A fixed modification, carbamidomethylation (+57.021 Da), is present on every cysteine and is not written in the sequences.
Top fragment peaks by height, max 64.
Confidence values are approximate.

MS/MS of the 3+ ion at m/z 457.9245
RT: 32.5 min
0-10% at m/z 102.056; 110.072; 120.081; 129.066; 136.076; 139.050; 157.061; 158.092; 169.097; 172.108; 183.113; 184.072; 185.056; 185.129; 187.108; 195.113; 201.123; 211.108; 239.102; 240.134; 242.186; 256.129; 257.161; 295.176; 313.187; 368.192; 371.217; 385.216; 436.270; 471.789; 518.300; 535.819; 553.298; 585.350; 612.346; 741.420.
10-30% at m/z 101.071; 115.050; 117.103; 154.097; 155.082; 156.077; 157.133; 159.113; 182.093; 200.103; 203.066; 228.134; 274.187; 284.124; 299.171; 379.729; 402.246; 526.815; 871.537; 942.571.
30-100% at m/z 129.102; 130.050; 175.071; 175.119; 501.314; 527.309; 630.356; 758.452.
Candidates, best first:
- DSVQALKEVQVR [very strong, 99%]
Modified residues: none | Formula: C58H102N18O20 | Calculated mass: 1370.7518 Da | Share of listed intensity explained: 69% | Protein match: C-type lectin domain family 11 member A (Clec11a, O88201) | Residues the ladder does not order: D1-S2
Marked peaks: 630.356 is y(5), 758.452 is y(6), 175.071 is a(2), 501.314 is y(4), 175.119 is y(1), 527.309 is y(9)-NH3²⁺, 871.537 is y(7), 228.134 is internal-VQ, 942.571 is y(8), 379.729 is y(6)²⁺, 526.815 is y(9)-H2O²⁺, 159.113 is internal-SV-CO, 203.066 is b(2), 402.246 is y(3), 101.071 is imm. Q, 157.133 is internal-AL-CO, 284.124 is b(3)-H2O, 299.171 is internal-VQA, 200.103 is internal-QA, 274.187 is y(2), 172.108 is internal-QA-CO, 471.789 is y(8)²⁺, 371.217 is y(6)-NH3²⁺, 242.186 is internal-LK, 612.346 is y(5)-H2O, 158.092 is y(1)-NH3, 102.056 is imm. E, 313.187 is internal-QAL, 185.056 is b(2)-H2O, 257.161 is y(2)-NH3, 187.108 is internal-SV, 436.270 is y(7)²⁺, 385.216 is y(3)-NH3, 741.420 is y(6)-NH3, 169.097 is internal-SV-H2O, 585.350 is y(10)²⁺, 535.819 is y(9)²⁺, 185.129 is internal-AL

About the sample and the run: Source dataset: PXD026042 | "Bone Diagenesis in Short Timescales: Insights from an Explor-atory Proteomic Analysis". The sample under study is from Rattus rattus. Conditions of this sample: material: limb bone; extract: acid-insoluble guanidine hydrochloride extract. Proteolysis was carried out with trypsin. Which instrument? Q Exactive HF.